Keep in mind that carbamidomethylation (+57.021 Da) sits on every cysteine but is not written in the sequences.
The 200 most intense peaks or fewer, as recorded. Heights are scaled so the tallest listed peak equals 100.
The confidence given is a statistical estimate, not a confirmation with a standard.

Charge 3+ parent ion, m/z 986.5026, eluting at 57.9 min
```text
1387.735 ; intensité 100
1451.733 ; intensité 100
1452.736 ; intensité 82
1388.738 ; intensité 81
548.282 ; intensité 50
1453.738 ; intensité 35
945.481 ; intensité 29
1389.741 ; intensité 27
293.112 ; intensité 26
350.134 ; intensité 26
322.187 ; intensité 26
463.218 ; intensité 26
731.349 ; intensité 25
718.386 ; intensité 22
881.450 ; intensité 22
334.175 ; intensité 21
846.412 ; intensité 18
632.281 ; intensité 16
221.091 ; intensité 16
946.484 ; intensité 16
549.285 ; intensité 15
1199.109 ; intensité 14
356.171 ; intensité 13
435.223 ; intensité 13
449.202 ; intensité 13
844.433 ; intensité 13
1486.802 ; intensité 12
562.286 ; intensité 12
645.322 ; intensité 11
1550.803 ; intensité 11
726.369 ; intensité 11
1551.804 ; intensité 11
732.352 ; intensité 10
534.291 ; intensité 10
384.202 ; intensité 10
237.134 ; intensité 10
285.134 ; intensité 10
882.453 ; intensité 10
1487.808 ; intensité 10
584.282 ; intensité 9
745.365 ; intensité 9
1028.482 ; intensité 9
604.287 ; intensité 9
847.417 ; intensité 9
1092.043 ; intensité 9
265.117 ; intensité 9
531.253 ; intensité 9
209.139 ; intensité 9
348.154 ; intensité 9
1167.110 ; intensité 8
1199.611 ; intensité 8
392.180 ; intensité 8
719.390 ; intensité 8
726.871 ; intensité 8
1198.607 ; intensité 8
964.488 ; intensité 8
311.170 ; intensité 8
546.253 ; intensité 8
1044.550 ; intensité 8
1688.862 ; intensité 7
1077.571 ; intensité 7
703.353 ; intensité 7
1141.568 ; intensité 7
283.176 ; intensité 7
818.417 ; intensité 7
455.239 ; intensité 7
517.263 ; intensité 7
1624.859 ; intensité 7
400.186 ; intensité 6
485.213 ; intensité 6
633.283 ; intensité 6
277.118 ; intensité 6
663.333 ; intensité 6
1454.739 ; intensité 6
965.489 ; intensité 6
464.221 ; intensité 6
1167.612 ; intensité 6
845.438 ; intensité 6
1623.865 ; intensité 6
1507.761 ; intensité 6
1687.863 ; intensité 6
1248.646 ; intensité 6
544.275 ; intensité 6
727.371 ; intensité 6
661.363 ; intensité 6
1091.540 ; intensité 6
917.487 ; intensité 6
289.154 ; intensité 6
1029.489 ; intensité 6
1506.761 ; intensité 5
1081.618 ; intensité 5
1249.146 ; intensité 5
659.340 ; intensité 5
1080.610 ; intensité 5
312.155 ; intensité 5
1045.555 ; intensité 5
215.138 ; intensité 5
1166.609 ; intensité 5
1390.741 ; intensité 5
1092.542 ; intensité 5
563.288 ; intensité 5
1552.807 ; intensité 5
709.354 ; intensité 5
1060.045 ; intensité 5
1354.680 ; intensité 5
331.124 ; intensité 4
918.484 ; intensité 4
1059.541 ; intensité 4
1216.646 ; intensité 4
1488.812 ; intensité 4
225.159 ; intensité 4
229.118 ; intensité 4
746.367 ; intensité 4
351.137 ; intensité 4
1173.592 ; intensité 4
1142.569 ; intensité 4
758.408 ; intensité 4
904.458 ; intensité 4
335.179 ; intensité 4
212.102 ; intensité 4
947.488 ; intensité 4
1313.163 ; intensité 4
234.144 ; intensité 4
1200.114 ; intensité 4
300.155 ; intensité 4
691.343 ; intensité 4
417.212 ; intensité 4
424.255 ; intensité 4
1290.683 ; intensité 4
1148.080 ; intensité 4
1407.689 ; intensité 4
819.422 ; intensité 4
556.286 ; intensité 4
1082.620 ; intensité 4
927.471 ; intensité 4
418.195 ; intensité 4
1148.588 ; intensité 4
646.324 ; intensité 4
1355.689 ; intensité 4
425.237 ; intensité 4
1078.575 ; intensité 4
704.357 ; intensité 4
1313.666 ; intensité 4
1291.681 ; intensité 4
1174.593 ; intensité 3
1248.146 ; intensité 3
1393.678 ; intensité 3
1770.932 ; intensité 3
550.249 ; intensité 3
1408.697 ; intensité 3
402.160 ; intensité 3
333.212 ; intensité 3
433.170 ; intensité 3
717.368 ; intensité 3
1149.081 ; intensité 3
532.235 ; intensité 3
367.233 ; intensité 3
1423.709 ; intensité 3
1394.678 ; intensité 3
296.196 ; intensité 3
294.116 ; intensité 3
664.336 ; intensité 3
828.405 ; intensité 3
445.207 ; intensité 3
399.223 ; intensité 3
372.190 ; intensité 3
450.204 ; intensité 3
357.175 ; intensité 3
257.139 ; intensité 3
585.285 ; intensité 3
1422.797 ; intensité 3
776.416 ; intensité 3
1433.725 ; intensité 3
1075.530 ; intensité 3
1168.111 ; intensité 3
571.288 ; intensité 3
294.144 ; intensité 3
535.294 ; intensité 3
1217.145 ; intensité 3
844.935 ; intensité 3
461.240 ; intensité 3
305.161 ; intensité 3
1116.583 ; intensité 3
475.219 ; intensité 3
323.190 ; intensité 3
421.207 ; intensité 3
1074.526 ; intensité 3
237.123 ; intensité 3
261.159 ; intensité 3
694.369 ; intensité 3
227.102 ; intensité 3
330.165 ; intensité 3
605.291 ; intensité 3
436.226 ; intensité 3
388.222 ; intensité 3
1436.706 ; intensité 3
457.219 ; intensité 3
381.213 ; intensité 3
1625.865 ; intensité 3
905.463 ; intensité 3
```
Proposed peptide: LGYEVTIFEAFHVPGGVLM(+15.99)YGIPEFR
Reliability: high, 99%
Calculated mass: 2956.4833 Da; Precursor mass error: +0.9 ppm; Intensity explained: 70%; Bonds covered: 16 of 25; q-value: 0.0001; Observed mass: 2956.486 Da
Ions assigned: 1387.74 y13-CH4SO | 1451.73 y13 | 1452.74 y13 M+1 | 1388.74 y13-CH4SO M+1 | 548.28 y4 | 1453.74 y13 M+2 | 1389.74 y13-CH4SO M+2 | 350.13 internal GYE | 322.19 y2 | 463.22 b4 | 718.39 y6 | 881.45 y7 | 334.18 b3 | 549.29 y4 M+1 | 1199.11 y21 2+ M+1 | 356.17 internal AFH | 435.22 a4 | 449.20 internal GYEV | 844.43 y15 2+ | 1486.80 y14-CH4SO | 562.29 b5 | 645.32 b6-H2O | 1550.80 y14 | 726.37 y13 2+ | 1551.80 y14 M+1 | 534.29 a5 | 384.20 internal FHV | 882.45 y7 M+1 | 1487.81 y14-CH4SO M+1 | 1028.48 y8 | 1092.04 y19 2+ M+1 | 531.25 y4-NH3 | 348.15 internal FEA | 1167.11 y21-CH4SO 2+ M+1 | 1199.61 y21 2+ M+2 | 392.18 internal YEV | 719.39 y6 M+1 | 726.87 y13 2+ M+1 | 1198.61 y21 2+ | 964.49 y8-CH4SO | 311.17 internal VPGG | 1688.86 y15 M+1 | 1077.57 y9-CH4SO | 1141.57 y9 | 455.24 internal AFHV | 1624.86 y15-CH4SO M+1 | 485.21 internal EAFH | 663.33 b6 | 1454.74 y13 M+3 | 965.49 y8-CH4SO M+1 | 464.22 b4 M+1 | 1167.61 y21-CH4SO 2+ M+2 | 1623.87 y15-CH4SO | 1507.76 b13 M+1 | 1687.86 y15 | 1248.65 y22 2+ M+1 | 544.28 b5-H2O | 727.37 y13 2+ M+2 | 661.36 y5 | 1091.54 y19 2+ | 1029.49 y8 M+1 | 1506.76 b13 | 1249.15 y22 2+ M+2 | 312.16 internal EVT-H2O | 1166.61 y21-CH4SO 2+ | 1390.74 y13-CH4SO M+3 | 1092.54 y19 2+ M+2 | 563.29 b5 M+1 | 1552.81 y14 M+2 | 1060.05 y19-CH4SO 2+ M+1 | 1354.68 y12 | 1059.54 y19-CH4SO 2+ | 1488.81 y14-CH4SO M+2 | 351.14 internal GYE M+1 | 1142.57 y9 M+1 | 758.41 b7-H2O | 335.18 b3 M+1 | 212.10 internal PGG | 1200.11 y21 2+ M+3 | 417.21 internal GVLM(+15.99) | 424.26 internal PGGVL | 1290.68 y12-CH4SO | 1148.08 y20 2+ | 1407.69 b12 | 1148.59 y20 2+ M+1 | 646.32 b6-H2O M+1 | 1355.69 y12 M+1 | 1078.58 y9-CH4SO M+1 | 1291.68 y12-CH4SO M+1 | 1248.15 y22 2+ | 1770.93 y16-CH4SO | 1408.70 b12 M+1 | 717.37 y13-H2O 2+ | 1149.08 y20 2+ M+2 | 664.34 b6 M+1 | 445.21 b4-H2O | 450.20 internal GYEV M+1 | 357.18 internal AFH M+1 | 776.42 b7 | 1433.73 y13-H2O | 1168.11 y21-CH4SO 2+ M+3 | 571.29 y9 2+ | 535.29 a5 M+1 | 844.94 y15 2+ M+1 | 461.24 internal IFEA | 305.16 y2-NH3 | 323.19 y2 M+1 | 694.37 y13-CH4SO 2+ | 330.17 internal EVT | 436.23 a4 M+1 | 1625.87 y15-CH4SO M+2

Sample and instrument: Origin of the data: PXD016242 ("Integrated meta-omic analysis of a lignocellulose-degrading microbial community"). Cleavage enzyme: trypsin. Mass spectrometer Q Exactive, fragmentation HCD.